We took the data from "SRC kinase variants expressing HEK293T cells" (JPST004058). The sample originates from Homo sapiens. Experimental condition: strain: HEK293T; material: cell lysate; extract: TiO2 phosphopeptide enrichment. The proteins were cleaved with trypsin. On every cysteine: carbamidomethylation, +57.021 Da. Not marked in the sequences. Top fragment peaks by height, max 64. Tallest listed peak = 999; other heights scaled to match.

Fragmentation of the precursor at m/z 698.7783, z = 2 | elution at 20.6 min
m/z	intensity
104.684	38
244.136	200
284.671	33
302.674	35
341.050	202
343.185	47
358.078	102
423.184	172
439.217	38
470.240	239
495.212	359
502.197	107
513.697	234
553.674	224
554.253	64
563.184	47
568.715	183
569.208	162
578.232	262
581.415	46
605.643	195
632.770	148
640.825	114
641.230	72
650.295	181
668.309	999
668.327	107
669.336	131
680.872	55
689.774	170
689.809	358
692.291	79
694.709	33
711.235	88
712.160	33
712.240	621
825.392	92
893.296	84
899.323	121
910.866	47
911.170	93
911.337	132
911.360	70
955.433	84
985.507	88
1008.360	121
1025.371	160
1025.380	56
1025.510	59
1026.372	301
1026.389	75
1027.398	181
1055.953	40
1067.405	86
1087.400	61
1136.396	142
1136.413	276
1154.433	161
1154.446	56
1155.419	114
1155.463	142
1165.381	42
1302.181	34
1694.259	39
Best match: EIENY[Phospho]PTCYK
Certainty: confident, 99%
Lower-ranked matches: none close
PTMs: phosphorylation on Y5 | Elemental formula: C58H86N13O23PS | Explained intensity: 28% | Bond coverage: 4 of 9 | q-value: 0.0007 | Protein match: Gamma-soluble NSF attachment protein (NAPG, Q99747) | Location: 186-195 | Observed mass: 1395.542 Da | Residues the ladder does not order: E1-I2, P6-K10
Peaks accounted for:
104.684	38	?
244.136	200	?
284.671	33	?
302.674	35	?
341.050	202	?
343.185	47	?
358.078	102	?
423.184	172	?
439.217	38	?
470.240	239	?
495.212	359	?
502.197	107	?
513.697	234	?
553.674	224	?
554.253	64	?
563.184	47	?
568.715	183	y8-H2O^2
569.208	162	y8-NH3^2
578.232	262	?
581.415	46	?
605.643	195	?
632.770	148	?
640.825	114	?
641.230	72	?
650.295	181	y5-H2O
668.309	999	y5
668.327	107	?
669.336	131	?
680.872	55	?
689.774	170	p-H2O^2
689.809	358	?
692.291	79	?
694.709	33	?
711.235	88	b5-H2O
712.160	33	?
712.240	621	?
825.392	92	?
893.296	84	?
899.323	121	?
910.866	47	?
911.170	93	?
911.337	132	y6
911.360	70	?
955.433	84	?
985.507	88	?
1008.360	121	y7-NH3
1025.371	160	?
1025.380	56	y7
1025.510	59	?
1026.372	301	?
1026.389	75	?
1027.398	181	?
1055.953	40	?
1067.405	86	?
1087.400	61	?
1136.396	142	?
1136.413	276	y8-H2O
1154.433	161	y8
1154.446	56	?
1155.419	114	?
1155.463	142	?
1165.381	42	?
1302.181	34	?
1694.259	39	?